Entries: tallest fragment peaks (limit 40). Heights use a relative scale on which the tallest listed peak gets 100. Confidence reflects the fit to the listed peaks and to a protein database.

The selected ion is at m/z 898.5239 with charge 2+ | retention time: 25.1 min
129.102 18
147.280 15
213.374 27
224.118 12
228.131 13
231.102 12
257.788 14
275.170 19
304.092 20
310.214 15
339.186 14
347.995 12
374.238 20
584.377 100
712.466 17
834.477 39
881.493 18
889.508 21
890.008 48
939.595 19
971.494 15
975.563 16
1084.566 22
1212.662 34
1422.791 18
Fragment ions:
y2: 275.17
y3: 374.24
y5: 584.38
y6: 712.47
y8: 939.60
y15++: 834.48
b9: 971.49
b10: 1084.57
b11: 1212.66
b13: 1422.79
y1-H2O: 129.10
prec-H2O++: 889.51
prec-NH3++: 890.01
Peptide: KTNQGTNINLKPIVQK (0.90)
Mods: none | Chemical formula: C78H138N24O24 | Monoisotopic mass: 1795.0316 Da | Precursor error: +0.9 ppm | Explained intensity: 68% | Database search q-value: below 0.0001 | Measured neutral mass: 1795.033 Da

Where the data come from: Species: Maribacter sp. MAR_2009_72. Conditions of this sample: strain: MAR_2009_72 (DSM 29384); material: cells; medium: HaHa_100V with 0.3 g/L casamino acids; treatment: galactose; dose: 2 g/L; time: harvest at OD600 0.25. The proteins had been digested by trypsin. The fragmentation method was HCD, and the measurements were made on Q Exactive HF.